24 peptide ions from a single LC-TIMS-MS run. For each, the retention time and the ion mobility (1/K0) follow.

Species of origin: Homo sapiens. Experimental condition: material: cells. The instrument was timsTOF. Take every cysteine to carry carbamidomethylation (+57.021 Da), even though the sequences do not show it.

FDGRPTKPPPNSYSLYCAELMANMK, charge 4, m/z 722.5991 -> 1/K0 1.019, RT 55.7 min
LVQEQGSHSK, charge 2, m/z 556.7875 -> 1/K0 0.916, RT 6.0 min
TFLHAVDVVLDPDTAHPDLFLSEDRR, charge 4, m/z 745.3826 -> 1/K0 0.978, RT 72.1 min
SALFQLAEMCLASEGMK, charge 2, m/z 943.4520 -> 1/K0 1.145, RT 81.1 min
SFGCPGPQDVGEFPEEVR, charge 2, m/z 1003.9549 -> 1/K0 1.170, RT 53.2 min
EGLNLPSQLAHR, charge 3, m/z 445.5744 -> 1/K0 0.782, RT 38.3 min
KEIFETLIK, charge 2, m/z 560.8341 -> 1/K0 0.907, RT 42.8 min
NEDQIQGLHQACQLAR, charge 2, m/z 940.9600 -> 1/K0 1.145, RT 28.6 min
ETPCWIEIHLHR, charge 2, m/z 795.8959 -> 1/K0 1.063, RT 45.3 min
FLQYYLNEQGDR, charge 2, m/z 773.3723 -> 1/K0 1.043, RT 47.0 min
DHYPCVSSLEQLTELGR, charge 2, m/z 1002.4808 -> 1/K0 1.182, RT 66.6 min
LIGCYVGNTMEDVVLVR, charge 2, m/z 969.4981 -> 1/K0 1.160, RT 72.1 min
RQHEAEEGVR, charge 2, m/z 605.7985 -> 1/K0 0.893, RT 3.7 min
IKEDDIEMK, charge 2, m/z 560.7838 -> 1/K0 0.910, RT 14.9 min
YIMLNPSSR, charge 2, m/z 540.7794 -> 1/K0 0.875, RT 34.0 min
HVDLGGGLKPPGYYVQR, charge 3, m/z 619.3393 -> 1/K0 0.855, RT 39.3 min
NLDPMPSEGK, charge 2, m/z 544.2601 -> 1/K0 0.848, RT 22.2 min
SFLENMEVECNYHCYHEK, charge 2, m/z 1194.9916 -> 1/K0 1.304, RT 40.5 min
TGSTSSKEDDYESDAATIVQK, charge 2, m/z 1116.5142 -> 1/K0 1.231, RT 28.1 min
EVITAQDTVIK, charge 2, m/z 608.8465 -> 1/K0 0.915, RT 31.8 min
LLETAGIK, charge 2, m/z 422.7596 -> 1/K0 0.780, RT 23.6 min
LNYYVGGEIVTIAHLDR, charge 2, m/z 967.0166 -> 1/K0 1.261, RT 66.9 min
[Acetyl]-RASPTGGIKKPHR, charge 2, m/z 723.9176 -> 1/K0 1.014, RT 6.2 min
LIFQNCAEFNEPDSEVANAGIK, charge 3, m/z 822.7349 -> 1/K0 0.961, RT 60.0 min